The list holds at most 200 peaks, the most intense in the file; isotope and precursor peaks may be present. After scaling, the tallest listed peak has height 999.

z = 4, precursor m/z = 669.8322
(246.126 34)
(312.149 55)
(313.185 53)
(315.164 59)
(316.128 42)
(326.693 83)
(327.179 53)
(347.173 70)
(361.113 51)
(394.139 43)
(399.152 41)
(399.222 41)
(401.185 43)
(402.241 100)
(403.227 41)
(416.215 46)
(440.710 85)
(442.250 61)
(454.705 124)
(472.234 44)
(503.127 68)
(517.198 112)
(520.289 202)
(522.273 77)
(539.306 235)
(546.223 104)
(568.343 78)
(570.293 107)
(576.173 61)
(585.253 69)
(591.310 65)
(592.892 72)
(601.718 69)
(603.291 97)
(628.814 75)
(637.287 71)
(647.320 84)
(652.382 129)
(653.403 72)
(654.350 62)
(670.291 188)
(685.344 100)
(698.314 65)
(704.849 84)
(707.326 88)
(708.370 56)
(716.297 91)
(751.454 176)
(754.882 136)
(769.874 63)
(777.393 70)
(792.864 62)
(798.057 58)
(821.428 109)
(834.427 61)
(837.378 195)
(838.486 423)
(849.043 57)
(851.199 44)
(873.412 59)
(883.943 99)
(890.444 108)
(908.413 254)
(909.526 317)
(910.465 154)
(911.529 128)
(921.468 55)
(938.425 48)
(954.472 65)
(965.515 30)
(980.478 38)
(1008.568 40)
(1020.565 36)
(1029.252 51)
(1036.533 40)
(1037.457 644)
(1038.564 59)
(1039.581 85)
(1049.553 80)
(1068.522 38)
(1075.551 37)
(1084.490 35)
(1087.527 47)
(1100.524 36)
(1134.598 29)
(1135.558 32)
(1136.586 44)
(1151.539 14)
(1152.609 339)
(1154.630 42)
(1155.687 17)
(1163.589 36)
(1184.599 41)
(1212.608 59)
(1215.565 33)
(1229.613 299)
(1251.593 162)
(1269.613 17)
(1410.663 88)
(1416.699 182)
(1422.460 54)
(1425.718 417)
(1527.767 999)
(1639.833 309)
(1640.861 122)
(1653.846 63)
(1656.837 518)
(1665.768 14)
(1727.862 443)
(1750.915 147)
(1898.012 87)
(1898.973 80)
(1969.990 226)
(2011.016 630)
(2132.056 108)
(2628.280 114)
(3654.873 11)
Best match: FSKVEDMAELTC(+57.02)LNEASVLHNLR
Confidence in the match: high
Formula: C114H186N32O38S2
Monoisotopic mass: 2675.3047 Da
Mass error: -1.9 ppm
Share of listed intensity explained: 33%
Bond coverage: 13 of 22
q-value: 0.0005
From protein: Myosin-11 (Myh11, O08638)
Protein positions: 84-106
Fragment ions: 326.69 y5²⁺, 402.24 y3, 454.71 b8²⁺, 472.23 int KVED, 522.27 y4-NH3, 539.31 y4, 591.31 b5, 652.38 y5, 704.85 y12-NH3²⁺, 751.45 y6, 754.88 y13-H2O²⁺, 837.38 b7, 838.49 y7, 908.41 b8, 909.53 y8, 1020.57 y9-H2O, 1037.46 b9, 1038.56 y9, 1134.60 y10-H2O, 1152.61 y10, 1212.61 y21-H2O²⁺, 1251.59 b11, 1425.72 y12, 1639.83 y14

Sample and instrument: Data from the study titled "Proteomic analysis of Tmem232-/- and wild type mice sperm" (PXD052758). The analysed material came from Mus musculus. Experimental condition: material: sperm from caudal epididymis; time: 8 weeks old; multiplexed genotypes: Tmem232 knockout and wild type. Protein digestion was performed with trypsin. The experiment used timsTOF Pro as its mass spectrometer. Fragments with a clear isotope pattern were recalculated as singly charged ions.